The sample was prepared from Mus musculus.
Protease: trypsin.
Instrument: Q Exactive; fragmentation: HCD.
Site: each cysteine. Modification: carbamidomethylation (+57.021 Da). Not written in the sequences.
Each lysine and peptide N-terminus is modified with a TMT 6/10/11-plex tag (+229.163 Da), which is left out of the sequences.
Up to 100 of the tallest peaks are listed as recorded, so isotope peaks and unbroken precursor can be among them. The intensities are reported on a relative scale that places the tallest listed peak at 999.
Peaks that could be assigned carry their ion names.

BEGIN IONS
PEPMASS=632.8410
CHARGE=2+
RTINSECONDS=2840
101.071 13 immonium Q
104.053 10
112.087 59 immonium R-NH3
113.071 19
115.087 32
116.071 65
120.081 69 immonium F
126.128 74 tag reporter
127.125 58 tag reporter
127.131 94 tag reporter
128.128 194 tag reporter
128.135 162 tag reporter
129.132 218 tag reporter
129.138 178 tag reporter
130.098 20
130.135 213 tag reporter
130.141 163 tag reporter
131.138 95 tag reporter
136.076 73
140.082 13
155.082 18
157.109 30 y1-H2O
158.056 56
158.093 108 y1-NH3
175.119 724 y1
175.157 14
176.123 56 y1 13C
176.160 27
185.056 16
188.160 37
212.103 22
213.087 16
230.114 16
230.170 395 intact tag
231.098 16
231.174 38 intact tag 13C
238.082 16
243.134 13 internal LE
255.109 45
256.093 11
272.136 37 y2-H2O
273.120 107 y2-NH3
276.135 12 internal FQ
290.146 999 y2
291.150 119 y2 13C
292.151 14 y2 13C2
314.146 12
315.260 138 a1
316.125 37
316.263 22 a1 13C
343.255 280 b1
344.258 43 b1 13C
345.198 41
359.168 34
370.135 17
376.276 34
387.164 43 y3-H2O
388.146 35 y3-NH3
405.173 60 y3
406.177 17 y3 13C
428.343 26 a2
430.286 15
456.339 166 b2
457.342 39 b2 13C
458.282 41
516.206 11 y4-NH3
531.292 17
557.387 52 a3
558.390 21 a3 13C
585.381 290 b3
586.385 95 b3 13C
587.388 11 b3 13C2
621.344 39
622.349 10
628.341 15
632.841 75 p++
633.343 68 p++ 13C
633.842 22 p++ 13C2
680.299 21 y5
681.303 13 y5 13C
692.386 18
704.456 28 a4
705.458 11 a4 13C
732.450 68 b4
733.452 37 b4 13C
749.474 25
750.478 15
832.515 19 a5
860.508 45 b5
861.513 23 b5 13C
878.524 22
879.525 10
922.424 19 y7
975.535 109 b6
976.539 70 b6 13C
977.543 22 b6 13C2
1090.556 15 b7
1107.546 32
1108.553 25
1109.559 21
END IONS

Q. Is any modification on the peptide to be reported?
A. Yes, modified as follows: deamidation on N6.

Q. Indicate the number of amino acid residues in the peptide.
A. Number of residues: 8.

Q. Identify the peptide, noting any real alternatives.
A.
  LLEFQN(deam)DR | 99%